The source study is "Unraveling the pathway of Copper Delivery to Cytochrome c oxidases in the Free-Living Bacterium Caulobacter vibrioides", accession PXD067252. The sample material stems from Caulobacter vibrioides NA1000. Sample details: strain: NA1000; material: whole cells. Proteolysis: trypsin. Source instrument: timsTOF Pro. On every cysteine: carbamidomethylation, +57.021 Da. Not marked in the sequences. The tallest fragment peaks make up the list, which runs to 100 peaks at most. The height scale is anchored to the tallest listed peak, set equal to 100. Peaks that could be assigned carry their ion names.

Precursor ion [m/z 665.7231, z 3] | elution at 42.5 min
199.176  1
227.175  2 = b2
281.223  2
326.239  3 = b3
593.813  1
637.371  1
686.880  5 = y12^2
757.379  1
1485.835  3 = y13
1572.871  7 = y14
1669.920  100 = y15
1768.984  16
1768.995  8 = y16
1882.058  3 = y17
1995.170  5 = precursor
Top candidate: LLVPSLTADRLEQLSLAR
Estimated confidence: fairly high
PTMs: none
Molecular formula: C88H155N25O27
Monoisotopic mass: 1994.1524 Da
Error: -2.5 ppm
Explained intensity: 86%
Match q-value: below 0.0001
Protein: GntR-family transcriptional regulator (CCNA_03244, A0A0H3CBW0)
Location: 74-91
Organism: Caulobacter vibrioides
Precursor neutral mass: 1994.147 Da
Order not fixed by the main ion series: T7-R18